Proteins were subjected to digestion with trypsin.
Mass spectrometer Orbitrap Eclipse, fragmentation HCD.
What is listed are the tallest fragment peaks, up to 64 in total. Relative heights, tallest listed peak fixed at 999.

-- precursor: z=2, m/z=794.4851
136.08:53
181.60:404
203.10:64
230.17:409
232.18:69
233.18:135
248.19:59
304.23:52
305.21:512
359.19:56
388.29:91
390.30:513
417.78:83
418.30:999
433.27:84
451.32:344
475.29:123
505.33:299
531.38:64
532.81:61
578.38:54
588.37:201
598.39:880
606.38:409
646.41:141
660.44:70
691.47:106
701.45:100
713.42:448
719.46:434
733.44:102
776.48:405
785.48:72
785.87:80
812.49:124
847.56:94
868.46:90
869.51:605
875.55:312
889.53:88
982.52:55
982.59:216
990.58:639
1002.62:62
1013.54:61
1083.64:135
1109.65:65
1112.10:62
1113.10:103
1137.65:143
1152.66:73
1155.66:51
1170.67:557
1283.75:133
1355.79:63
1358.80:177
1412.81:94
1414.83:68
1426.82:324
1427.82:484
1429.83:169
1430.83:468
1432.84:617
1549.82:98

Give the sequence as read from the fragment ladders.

The precursor appears at m/z 794.4851 with charge 2+; its neutral mass is 1586.956 Da.

In the y series, reading runs from the C-terminus and begins at water plus a proton (19.018):
y1 451.32: +432.30 = K(+304.21)
y2 598.39: +147.07 = F
y3 713.42: +115.03 = D
y4 812.49: +99.07 = V
y5 869.51: +57.02 = G
y6 982.59: +113.08 = L/I
y7 1083.64: +101.05 = T
y8 1170.67: +87.03 = S
Step from the final y ion to the whole peptide (MH+): 417.29 = L/I with the terminal +304.21

b ladder, starting at 1.007 for a proton, read from the N-terminus:
b1 418.30: +417.29 = L/I with the terminal +304.21
b2 505.33: +87.03 = S
b3 606.38: +101.05 = T
b4 719.46: +113.08 = L/I
b5 776.48: +57.02 = G
b6 875.55: +99.07 = V
b7 990.58: +115.03 = D
b8 1137.65: +147.07 = F
End of the b ladder to MH+ - H2O: 432.30 = K(+304.21)

The spectrum is assigned to [TMTpro]-ISTIGVDFK[TMTpro], calculated mass 1586.953 Da. Telling L from I takes more than these masses.

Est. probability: 0.99
What each peak is: y1 +K[TMTpro] (451.32), y2 +F (598.39), y3 +D (713.42), y4 +V (812.49), y5 +G (869.51), y6 +I (982.59), y7 +T (1083.64), y8 +S (1170.67), b1 +[TMTpro]-I (418.30), b2 +S (505.33), b3 +T (606.38), b4 +I (719.46), b5 +G (776.48), b6 +V (875.55), b7 +D (990.58), b8 +F (1137.65), y8-H2O (1152.66), b3-H2O (588.37), b4-H2O (701.45), a1 (390.30), a3 (578.38), a4 (691.47), a6 (847.56), a8 (1109.65), parent-H2O++ (785.48), internal STIG (359.19), cleaved tag (305.21)